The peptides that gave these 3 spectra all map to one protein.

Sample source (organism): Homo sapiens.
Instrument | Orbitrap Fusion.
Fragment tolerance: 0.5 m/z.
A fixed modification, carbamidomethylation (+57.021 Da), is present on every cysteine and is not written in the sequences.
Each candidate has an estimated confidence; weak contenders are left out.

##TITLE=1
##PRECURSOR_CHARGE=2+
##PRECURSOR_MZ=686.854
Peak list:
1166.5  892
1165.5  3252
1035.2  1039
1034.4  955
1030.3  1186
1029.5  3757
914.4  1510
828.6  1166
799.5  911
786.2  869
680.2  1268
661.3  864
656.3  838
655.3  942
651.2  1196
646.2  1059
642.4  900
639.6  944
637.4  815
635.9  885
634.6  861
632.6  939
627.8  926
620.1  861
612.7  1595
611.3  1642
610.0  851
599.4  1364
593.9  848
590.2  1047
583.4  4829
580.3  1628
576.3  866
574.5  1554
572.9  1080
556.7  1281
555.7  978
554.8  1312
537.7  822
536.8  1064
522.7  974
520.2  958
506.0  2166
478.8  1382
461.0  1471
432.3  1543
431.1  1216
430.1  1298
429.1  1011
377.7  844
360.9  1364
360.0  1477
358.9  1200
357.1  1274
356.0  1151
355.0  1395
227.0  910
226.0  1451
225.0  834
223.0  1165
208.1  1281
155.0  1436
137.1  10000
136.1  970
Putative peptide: AK(+8)K(+8)DDTDDEIAK(+8)
Posterior probability: 99%
Labelled peaks: 155.0 = y(1), 226.0 = y(2), 799.5 = y(7), 914.4 = y(8), 1029.5 = y(9), 1165.5 = y(10), 208.1 = b(2), 1034.4 = b(9), 137.1 = y(1)-H2O, 583.4 = y(5) or y(10) 2+, 1030.3 = y(9) iso1, 1166.5 = y(10) iso1

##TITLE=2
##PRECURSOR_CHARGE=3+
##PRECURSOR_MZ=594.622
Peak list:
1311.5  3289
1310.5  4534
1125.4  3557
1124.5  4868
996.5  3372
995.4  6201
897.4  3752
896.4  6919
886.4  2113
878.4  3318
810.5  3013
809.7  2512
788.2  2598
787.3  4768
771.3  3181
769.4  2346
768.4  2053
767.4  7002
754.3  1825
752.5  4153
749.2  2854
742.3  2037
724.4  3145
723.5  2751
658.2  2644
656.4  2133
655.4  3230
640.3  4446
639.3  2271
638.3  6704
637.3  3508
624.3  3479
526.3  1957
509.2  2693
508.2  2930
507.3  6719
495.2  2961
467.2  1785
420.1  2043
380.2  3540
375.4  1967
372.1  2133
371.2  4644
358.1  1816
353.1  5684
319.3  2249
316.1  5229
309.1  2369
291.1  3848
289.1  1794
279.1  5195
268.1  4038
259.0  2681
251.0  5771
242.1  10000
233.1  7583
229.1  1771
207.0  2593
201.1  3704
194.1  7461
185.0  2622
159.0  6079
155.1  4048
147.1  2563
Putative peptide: YDGK(+8)WEVEEMK(+8)ESK(+8)
Posterior probability: 99%
Labelled peaks: 155.1 = y(1), 242.1 = y(2), 371.2 = y(3), 507.3 = y(4), 638.3 = y(5), 767.4 = y(6), 896.4 = y(7), 995.4 = y(8), 1124.5 = y(9), 1310.5 = y(10), 752.5 = y(12) 2+, 809.7 = y(13) 2+, 279.1 = b(2), 658.2 = b(5), 787.3 = b(6), 886.4 = b(7), 771.3 = b(12) 2+, 749.2 = y(6)-H2O, 640.3 = b(5)-H2O, 251.0 = a(2), 159.0 = imm W, 639.3 = y(5) iso1, 768.4 = y(6) iso1, 788.2 = b(6) iso1, 897.4 = y(7) iso1, 996.5 = y(8) iso1, 1125.4 = y(9) iso1, 1311.5 = y(10) iso1

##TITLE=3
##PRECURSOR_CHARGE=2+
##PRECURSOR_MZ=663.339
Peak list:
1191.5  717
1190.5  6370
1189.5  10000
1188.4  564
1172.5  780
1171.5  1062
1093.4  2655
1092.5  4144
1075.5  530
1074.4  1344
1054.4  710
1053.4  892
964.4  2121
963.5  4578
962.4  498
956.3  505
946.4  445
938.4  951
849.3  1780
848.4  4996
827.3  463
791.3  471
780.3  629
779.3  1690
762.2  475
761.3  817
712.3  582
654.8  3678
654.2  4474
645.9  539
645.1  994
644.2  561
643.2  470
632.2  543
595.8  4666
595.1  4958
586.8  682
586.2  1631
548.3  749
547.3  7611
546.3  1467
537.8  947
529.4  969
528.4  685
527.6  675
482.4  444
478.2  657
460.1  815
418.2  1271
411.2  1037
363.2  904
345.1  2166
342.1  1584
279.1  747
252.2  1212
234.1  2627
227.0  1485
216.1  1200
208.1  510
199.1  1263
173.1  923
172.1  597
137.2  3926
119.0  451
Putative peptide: K(+8)PEDWDER(+10)PK(+8)
Posterior probability: 99%
Labelled peaks: 252.2 = y(2), 418.2 = y(3), 547.3 = y(4), 848.4 = y(6), 963.5 = y(7), 482.4 = y(7) 2+, 1092.5 = y(8), 1189.5 = y(9), 595.1 = y(9) 2+, 234.1 = b(2), 363.2 = b(3), 478.2 = b(4), 779.3 = b(6), 1074.4 = b(8), 1171.5 = b(9), 137.2 = y(1)-H2O, 946.4 = y(7)-NH3, 216.1 = b(2)-H2O, 345.1 = b(3)-H2O, 460.1 = b(4)-H2O, 761.3 = b(6)-H2O, 529.4 = y(4)-H2O or b(8)-NH3 2+, 537.8 = b(8) 2+ or y(8)-H2O 2+, 586.2 = b(9) 2+ or y(9)-H2O 2+, 654.2 = precursor-H2O 2+, 548.3 = y(4) iso1, 780.3 = b(6) iso1, 849.3 = y(6) iso1, 964.4 = y(7) iso1, 1093.4 = y(8) iso1, 1190.5 = y(9) iso1

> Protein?
Calnexin (CANX, P27824).

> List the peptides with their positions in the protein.
AKKDDTDDEIAK (88-99), YDGKWEVEEMKESK (100-113), KPEDWDERPK (283-292).

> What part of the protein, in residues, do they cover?
Residues covered: 36; residues in the protein: 592; coverage: 6%.